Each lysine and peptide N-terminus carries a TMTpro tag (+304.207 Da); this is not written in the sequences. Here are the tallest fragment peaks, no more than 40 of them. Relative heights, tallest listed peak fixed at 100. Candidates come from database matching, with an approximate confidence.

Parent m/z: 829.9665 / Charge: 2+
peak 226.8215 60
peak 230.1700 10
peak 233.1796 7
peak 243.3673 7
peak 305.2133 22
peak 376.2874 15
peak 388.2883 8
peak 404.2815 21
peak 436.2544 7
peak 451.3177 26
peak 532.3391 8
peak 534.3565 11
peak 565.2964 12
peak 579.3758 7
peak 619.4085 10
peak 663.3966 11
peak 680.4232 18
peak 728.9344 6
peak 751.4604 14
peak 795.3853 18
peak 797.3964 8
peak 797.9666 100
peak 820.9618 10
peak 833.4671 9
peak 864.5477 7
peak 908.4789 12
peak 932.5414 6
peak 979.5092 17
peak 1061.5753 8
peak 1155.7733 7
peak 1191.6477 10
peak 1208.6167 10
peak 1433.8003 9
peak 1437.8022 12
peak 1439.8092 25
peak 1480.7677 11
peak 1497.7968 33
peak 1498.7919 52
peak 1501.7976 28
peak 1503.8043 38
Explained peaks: 451.3177 (y1); 579.3758 (y2); 680.4232 (y3); 751.4604 (y4); 864.5477 (y5); 436.2544 (b1); 565.2964 (b2); 795.3853 (b4); 908.4789 (b5); 979.5092 (b6); 1208.6167 (b8); 663.3966 (y3-NH3); 820.9618 (precursor-H2O++); 305.2133 (tag ion)
Assignment: METELATQK
Posterior probability: 99%
PTMs: only the fixed ones
Calculated mass: 1657.9206 Da
Precursor mass error: -1.3 ppm
Explained intensity: 27%
Backbone bonds with an ion: 7 of 8
Species: Bdellovibrio bacteriovorus
Measured neutral mass: 1657.918 Da

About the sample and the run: The biological source of the sample is Bdellovibrio bacteriovorus HD100. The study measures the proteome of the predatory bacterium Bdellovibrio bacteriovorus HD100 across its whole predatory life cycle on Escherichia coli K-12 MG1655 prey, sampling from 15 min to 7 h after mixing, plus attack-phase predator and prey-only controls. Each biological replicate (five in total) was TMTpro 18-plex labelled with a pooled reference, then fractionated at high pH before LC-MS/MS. Sample details: strain: HD100 and K-12 MG1655; material: cell pellet; genotype: wild type; medium: Ca/HEPES buffer. Proteolysis: trypsin. Tandem mass spectra were obtained on Orbitrap Fusion Lumos.